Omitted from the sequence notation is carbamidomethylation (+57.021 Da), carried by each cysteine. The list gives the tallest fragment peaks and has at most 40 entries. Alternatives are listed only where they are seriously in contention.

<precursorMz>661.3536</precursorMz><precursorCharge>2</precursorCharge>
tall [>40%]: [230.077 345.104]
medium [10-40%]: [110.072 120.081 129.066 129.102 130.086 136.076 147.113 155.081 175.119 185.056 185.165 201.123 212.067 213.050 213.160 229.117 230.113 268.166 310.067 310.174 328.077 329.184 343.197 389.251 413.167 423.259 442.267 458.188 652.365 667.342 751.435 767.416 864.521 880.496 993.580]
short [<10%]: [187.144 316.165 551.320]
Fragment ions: 147.113 (y1), 310.174 (y2), 423.259 (y3), 551.320 (y4), 652.365 (y5), 751.435 (y6), 864.521 (y7), 230.077 (b2), 345.104 (b3), 458.188 (b4), 129.102 (y1-H2O), 130.086 (y1-NH3), 212.067 (b2-H2O), 213.050 (b2-NH3), 328.077 (b3-NH3), 185.165 (internal LV-CO), 201.123 (internal VT), 213.160 (internal LV), 229.117 (internal DL), 230.113 (internal TQ), 329.184 (internal VTQ), 343.197 (internal TQL), 442.267 (internal LVTQ), 136.076 (immonium Y)
Leading candidate: DNDLLVTQLYK [99%]
Chemical formula: C59H96N14O20 | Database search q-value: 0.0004 | Neutral mass: 1320.693 Da

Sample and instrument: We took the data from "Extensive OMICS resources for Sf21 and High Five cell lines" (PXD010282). Species listed for the study: Spodoptera frugiperda and Trichoplusia ni. Conditions of this sample: strain: Sf21; material: cells; extract: tryptic peptides, high pH reversed-phase prefractionated; method: MaxQuant Andromeda peak list, HCD FTMS. enzyme=trypsin. The software merged each recognised isotope cluster into one peak at charge 1.